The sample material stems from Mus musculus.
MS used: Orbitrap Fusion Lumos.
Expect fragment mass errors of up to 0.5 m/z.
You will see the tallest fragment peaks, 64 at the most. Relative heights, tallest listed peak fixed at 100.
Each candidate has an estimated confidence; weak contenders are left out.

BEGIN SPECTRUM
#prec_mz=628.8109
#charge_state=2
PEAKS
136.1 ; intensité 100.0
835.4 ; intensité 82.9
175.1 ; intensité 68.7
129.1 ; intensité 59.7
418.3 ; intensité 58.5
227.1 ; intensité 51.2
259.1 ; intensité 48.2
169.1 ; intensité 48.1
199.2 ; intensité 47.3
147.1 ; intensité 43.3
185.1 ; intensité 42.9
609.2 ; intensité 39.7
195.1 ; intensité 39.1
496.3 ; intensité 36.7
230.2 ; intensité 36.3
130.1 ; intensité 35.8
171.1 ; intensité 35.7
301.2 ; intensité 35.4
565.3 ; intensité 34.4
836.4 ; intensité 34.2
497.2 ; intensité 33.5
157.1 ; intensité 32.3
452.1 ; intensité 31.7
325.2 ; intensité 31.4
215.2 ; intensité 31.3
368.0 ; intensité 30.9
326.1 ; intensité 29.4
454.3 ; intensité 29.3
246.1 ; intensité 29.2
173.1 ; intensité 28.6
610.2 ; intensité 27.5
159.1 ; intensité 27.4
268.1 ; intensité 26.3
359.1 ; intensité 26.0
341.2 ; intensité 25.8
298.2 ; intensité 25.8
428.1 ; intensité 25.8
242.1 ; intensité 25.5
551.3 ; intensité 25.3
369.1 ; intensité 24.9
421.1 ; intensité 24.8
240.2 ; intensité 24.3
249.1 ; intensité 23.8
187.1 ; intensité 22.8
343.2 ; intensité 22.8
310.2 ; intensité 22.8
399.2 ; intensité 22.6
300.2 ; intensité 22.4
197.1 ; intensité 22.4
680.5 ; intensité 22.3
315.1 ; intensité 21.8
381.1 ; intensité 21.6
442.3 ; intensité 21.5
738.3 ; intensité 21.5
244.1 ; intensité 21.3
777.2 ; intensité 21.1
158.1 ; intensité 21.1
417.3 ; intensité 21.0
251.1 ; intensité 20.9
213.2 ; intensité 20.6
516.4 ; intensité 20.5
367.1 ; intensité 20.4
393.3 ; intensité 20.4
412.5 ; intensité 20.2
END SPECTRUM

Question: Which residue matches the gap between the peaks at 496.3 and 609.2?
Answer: Measured gap 112.9 versus residue mass 113.1: a match to leucine or isoleucine (L/I).

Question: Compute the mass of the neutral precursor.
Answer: Result 1255.607 Da; calc: (m/z − 1.00728) × 2.

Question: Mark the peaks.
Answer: 136.1 imm(Y); 835.4 y7; 175.1 y1; 418.3 y7++; 259.1 b2; 609.2 y5; 496.3 y4; 836.4 y7 iso1; 157.1 y1-H2O; 246.1 y2; 359.1 y3; 341.2 y3-H2O; 242.1 b2-NH3; 738.3 y6

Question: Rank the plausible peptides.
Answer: [Gln->pyro-Glu]-QM[Oxidation]YPELHIAR 0.99